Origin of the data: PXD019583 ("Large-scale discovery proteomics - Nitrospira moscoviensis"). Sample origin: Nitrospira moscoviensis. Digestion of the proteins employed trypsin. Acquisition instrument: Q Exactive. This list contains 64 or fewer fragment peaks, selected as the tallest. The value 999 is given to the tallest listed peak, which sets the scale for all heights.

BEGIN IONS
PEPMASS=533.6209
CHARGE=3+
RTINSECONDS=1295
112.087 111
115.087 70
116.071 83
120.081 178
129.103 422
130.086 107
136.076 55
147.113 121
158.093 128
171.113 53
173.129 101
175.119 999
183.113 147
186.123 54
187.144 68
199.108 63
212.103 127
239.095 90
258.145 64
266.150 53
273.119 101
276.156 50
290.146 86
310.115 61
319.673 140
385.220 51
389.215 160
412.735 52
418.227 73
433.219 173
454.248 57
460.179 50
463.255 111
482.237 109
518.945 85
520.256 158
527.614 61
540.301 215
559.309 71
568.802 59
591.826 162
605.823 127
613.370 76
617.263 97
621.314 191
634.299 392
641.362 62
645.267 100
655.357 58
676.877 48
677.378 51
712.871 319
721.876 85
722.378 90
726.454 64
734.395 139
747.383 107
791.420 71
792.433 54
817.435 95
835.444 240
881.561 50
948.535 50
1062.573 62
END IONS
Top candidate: (-17.03)-QVRDRLTINMVDR
Conf.: high, 99%
Formula: C66H115N23O21S; Calculated monoisotopic mass: 1597.8359 Da; Share of listed intensity explained: 55%; Cleavages seen: 8 of 12; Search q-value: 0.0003; Measured neutral mass: 1597.841 Da; Order not shown by the fragments: Q1-D4, L6-T7
Ion assignments: 175.119 = y1 +R, 290.146 = y2 +D, 389.215 = y3 +V, 520.256 = y4 +M, 634.299 = y5 +N, 747.383 = y6 +I, 559.309 = y9^2 +RLT, 482.237 = b4, 319.673 = b5^2 +R, 540.301 = b9^2, 605.823 = b10^2 +M, 655.357 = b11^2 +V, 712.871 = b12^2 +D, 158.093 = y1-NH3, 273.119 = y2-NH3, 621.314 = b5-NH3, 734.395 = b6-NH3, 835.444 = b7-NH3, 418.227 = b7-NH3^2, 948.535 = b8-NH3, 1062.573 = b9-NH3, 183.113 = a2, 527.614 = precursor-H2O^3, 385.220 = internal-DRL, 112.087 = imm. R-NH3